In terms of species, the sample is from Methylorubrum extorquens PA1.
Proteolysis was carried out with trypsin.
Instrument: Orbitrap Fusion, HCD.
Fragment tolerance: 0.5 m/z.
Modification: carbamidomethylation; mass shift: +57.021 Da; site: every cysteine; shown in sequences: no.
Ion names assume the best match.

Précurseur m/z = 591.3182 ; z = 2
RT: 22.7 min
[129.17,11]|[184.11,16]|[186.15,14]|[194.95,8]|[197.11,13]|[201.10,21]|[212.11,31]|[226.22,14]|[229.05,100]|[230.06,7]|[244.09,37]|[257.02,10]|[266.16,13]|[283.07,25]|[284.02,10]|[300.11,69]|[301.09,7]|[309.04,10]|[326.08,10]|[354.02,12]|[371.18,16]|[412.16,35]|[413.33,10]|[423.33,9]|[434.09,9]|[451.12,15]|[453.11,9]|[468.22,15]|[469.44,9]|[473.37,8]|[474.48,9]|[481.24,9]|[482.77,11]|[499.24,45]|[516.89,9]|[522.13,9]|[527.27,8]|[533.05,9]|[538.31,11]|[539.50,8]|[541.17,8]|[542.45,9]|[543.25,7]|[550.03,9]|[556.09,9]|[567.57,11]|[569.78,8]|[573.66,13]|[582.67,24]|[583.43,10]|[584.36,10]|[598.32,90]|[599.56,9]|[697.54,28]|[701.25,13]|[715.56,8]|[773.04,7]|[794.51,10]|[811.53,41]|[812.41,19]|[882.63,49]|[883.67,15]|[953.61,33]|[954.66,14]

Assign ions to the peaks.
244.09 → y2
412.16 → y4
499.24 → y5
598.32 → y6
697.54 → y7
811.53 → y8
882.63 → y9
953.61 → y10
229.05 → b2
300.11 → b3
371.18 → b4
584.36 → b6
129.17 → y1-H2O
226.22 → y2-H2O
481.24 → y5-H2O
212.11 → b2-NH3
283.07 → b3-NH3
354.02 → b4-NH3
468.22 → b5-NH3
201.10 → a2
413.33 → y4 iso1
812.41 → y8 iso1
883.67 → y9 iso1
954.66 → y10 iso1

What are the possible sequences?
1. NNAANVVSPAPK, confident, 99%

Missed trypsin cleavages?
No missed cleavages.

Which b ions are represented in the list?
b2, b3, b4 and b6.

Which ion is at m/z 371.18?
m/z 371.18 corresponds to b4, i.e. the first 4 residues (NNAA), charge 1+.

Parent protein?
Putative extracellular ligand-binding receptor (TK0001_6051, A0A2N9AZ63), residues 385 to 396 (other genes whose proteins hold it: 1).